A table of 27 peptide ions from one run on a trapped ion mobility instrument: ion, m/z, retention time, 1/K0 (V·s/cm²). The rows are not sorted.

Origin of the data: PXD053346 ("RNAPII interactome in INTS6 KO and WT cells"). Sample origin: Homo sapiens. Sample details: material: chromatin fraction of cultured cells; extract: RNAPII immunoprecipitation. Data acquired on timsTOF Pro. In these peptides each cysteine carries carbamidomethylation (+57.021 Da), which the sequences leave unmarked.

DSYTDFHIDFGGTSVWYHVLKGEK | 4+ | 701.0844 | 37.4 min | 0.884
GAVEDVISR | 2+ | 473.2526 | 16.6 min | 0.780
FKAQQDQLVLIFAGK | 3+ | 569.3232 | 32.8 min | 0.836
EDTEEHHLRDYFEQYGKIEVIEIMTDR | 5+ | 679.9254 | 38.2 min | 0.902
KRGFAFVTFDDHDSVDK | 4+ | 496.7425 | 21.5 min | 0.800
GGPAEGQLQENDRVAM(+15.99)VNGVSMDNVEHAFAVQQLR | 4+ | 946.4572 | 31.0 min | 1.098
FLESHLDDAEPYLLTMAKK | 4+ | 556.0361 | 31.0 min | 0.852
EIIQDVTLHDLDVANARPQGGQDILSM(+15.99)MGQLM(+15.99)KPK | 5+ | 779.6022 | 34.0 min | 1.013
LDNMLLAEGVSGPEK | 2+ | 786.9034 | 28.0 min | 1.024
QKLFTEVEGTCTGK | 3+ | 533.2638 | 16.5 min | 0.767
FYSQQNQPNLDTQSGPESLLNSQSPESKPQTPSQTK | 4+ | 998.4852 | 25.0 min | 1.058
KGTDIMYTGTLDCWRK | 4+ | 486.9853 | 22.9 min | 0.788
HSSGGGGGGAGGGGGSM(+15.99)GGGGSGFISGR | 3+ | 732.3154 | 10.8 min | 0.856
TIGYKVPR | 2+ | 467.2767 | 12.4 min | 0.843
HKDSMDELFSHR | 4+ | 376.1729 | 15.7 min | 0.709
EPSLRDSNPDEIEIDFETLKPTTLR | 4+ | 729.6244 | 33.8 min | 0.927
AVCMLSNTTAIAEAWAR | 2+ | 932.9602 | 36.5 min | 1.108
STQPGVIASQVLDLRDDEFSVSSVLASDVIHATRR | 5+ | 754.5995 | 42.5 min | 0.940
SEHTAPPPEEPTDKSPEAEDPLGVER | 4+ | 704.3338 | 17.2 min | 0.854
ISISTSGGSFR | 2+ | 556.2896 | 19.2 min | 0.837
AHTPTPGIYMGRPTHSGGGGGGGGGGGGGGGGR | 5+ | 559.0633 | 11.3 min | 0.860
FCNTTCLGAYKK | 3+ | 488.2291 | 13.9 min | 0.780
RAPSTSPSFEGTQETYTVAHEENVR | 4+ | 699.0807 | 17.5 min | 0.945
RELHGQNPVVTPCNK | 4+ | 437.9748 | 9.0 min | 0.782
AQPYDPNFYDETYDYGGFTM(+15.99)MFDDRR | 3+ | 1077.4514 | 37.9 min | 1.030
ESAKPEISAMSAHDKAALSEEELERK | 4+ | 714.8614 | 17.1 min | 0.934
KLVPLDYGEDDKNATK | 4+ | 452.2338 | 16.2 min | 0.774